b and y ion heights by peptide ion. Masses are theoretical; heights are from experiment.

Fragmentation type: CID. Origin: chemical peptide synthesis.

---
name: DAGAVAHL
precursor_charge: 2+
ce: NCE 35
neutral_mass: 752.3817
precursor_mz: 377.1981
m_z: [132.102, 187.071, 244.093, 255.655, 269.161, 284.166, 311.651, 315.130, 319.685, 340.198, 414.198, 439.266, 485.235, 510.303, 567.325, 622.294]
rel: [90, 390, 120, 20, 60, 190, 50, 470, 80, 570, 390, 660, 60, 130, 1000, 90]
label: ["y1", "b2", "b3", "y5^2", "y2", "y6^2", "b7^2", "b4", "y7^2", "y3", "b5", "y4", "b6", "y5", "y6", "b7"]

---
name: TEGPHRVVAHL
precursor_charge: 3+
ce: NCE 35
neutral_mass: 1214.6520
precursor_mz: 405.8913
m_z: [231.098, 269.161, 288.119, 340.198, 347.722, 385.172, 389.204, 416.251, 439.266, 464.777, 474.257, 493.288, 542.786, 557.809, 678.332]
rel: [110, 10, 10, 70, 30, 40, 20, 30, 20, 60, 20, 1000, 70, 60, 230]
label: ["b2", "y2", "b3", "y3", "y6^2", "b4", "b7^2", "y7^2", "y4", "y8^2", "b9^2", "y9^2", "b10^2", "y10^2", "b6"]

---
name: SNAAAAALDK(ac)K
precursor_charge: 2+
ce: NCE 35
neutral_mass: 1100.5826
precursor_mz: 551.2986
m_z: [202.082, 273.119, 317.218, 344.156, 379.724, 415.194, 432.245, 450.761, 478.246, 486.231, 507.783, 545.329, 557.268, 616.366, 670.352, 687.404, 758.441, 785.379, 829.478, 900.515, 955.484]
rel: [190, 320, 300, 200, 60, 370, 700, 530, 60, 370, 160, 650, 40, 740, 290, 1000, 750, 180, 440, 280, 310]
label: ["b2", "b3", "y2", "b4", "y7^2", "b5", "y3", "y9^2", "b10^2", "b6", "y10^2", "y4", "b7", "y5", "b8", "y6", "y7", "b9", "y8", "y9", "b10"]

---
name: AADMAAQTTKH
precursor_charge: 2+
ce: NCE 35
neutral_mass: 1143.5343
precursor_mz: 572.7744
m_z: [258.108, 284.172, 343.185, 378.704, 385.219, 389.149, 444.224, 460.186, 486.267, 495.240, 501.737, 531.223, 537.256, 614.326, 659.282, 685.363, 756.400, 760.329, 861.377, 887.440, 989.472, 1002.467]
rel: [340, 80, 30, 50, 100, 130, 530, 440, 240, 160, 1000, 250, 480, 230, 150, 890, 580, 150, 150, 100, 330, 150]
label: ["b3", "y2", "y6^2", "y7^2", "y3", "b4", "y8^2", "b5", "y4", "b10^2", "y9^2", "b6", "y10^2", "y5", "b7", "y6", "y7", "b8", "b9", "y8", "b10", "y9"]

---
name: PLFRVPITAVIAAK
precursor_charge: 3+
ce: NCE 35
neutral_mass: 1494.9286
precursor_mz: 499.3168
m_z: [147.113, 201.639, 211.144, 218.150, 251.173, 257.660, 289.187, 307.195, 337.216, 355.721, 358.213, 402.271, 412.263, 442.284, 462.787, 501.340, 514.314, 547.840, 569.869, 572.377, 604.382, 613.382, 639.900, 643.403, 673.424, 675.419, 699.945, 710.435, 786.508, 823.519, 883.561, 924.567, 995.604, 1094.672]
rel: [10, 10, 113, 31, 10, 41, 62, 93, 52, 536, 31, 144, 278, 124, 371, 21, 124, 82, 392, 217, 93, 206, 62, 1000, 536, 72, 773, 21, 41, 113, 31, 21, 31, 21]
label: ["y1", "y4^2", "b2", "y2", "y5^2", "b4^2", "y3", "b5^2", "y7^2", "b6^2", "b3", "y4", "b7^2", "y9^2", "b8^2", "y5", "b4", "b10^2", "y11^2", "y6", "b11^2", "b5", "b12^2", "y12^2", "y7", "b13^2", "y13^2", "b6", "y8", "b7", "y9", "b8", "b9", "b10"]

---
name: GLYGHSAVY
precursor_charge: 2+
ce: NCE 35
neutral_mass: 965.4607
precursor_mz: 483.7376
m_z: [171.113, 182.081, 281.150, 334.176, 393.201, 398.685, 455.227, 528.257, 615.289, 633.299, 686.326, 785.394, 796.362]
rel: [30, 450, 130, 20, 80, 170, 10, 10, 20, 60, 200, 1000, 150]
label: ["b2", "y1", "y2", "b3", "b8^2", "y7^2", "y8^2", "b5", "b6", "y6", "b7", "b8", "y7"]

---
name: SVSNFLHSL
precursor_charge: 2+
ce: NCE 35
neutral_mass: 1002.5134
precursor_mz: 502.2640
m_z: [187.108, 219.134, 274.140, 356.193, 388.183, 409.214, 436.717, 458.748, 469.277, 535.251, 616.345, 648.335, 730.388, 785.394, 817.420, 872.426]
rel: [240, 30, 30, 160, 20, 110, 60, 20, 200, 70, 80, 50, 80, 40, 1000, 40]
label: ["b2", "y2", "b3", "y3", "b4", "y7^2", "b8^2", "y8^2", "y4", "b5", "y5", "b6", "y6", "b7", "y7", "b8"]

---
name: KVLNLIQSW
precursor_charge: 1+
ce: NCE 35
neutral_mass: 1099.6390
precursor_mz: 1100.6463
m_z: [341.255, 420.188, 455.298, 533.272, 568.382, 646.356, 681.466, 760.399, 809.524, 873.483, 896.556, 972.551]
rel: [150, 40, 60, 30, 210, 30, 750, 60, 670, 60, 1000, 20]
label: ["b3", "y3", "b4", "y4", "b5", "y5", "b6", "y6", "b7", "y7", "b8", "y8"]

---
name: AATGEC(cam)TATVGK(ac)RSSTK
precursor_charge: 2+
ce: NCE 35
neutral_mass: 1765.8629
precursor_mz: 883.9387
m_z: [335.193, 422.225, 430.193, 578.326, 590.224, 669.346, 673.330, 691.272, 716.846, 733.867, 748.431, 760.362, 762.309, 805.453, 810.886, 812.902, 848.420, 863.356, 904.521, 962.425, 1005.569, 1076.606, 1177.654, 1189.552, 1337.684, 1345.653, 1432.685, 1466.727, 1519.717, 1523.748]
rel: [30, 70, 50, 200, 30, 240, 80, 20, 50, 90, 60, 30, 320, 1000, 30, 600, 110, 80, 330, 20, 410, 330, 160, 40, 150, 80, 40, 20, 70, 40]
label: ["y3", "y4", "b5", "y5", "b6", "y12^2", "b13^2", "b7", "b14^2", "y13^2", "y6", "b15^2", "b8", "y7", "b16^2", "y15^2", "y16^2", "b9", "y8", "b10", "y9", "y10", "y11", "b12", "y12", "b13", "b14", "y13", "b15", "y14"]

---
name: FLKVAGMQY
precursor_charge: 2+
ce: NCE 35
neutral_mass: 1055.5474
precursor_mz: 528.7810
m_z: [182.081, 261.160, 310.140, 374.215, 389.255, 398.705, 438.244, 441.180, 455.247, 488.323, 498.202, 559.360, 569.239, 616.382, 668.307, 747.422, 796.402, 875.481, 909.486]
rel: [340, 300, 280, 60, 130, 40, 1000, 80, 40, 250, 420, 600, 130, 110, 250, 570, 820, 700, 40]
label: ["y1", "b2", "y2", "b7^2", "b3", "y7^2", "b8^2", "y3", "y8^2", "b4", "y4", "b5", "y5", "b6", "y6", "b7", "y7", "b8", "y8"]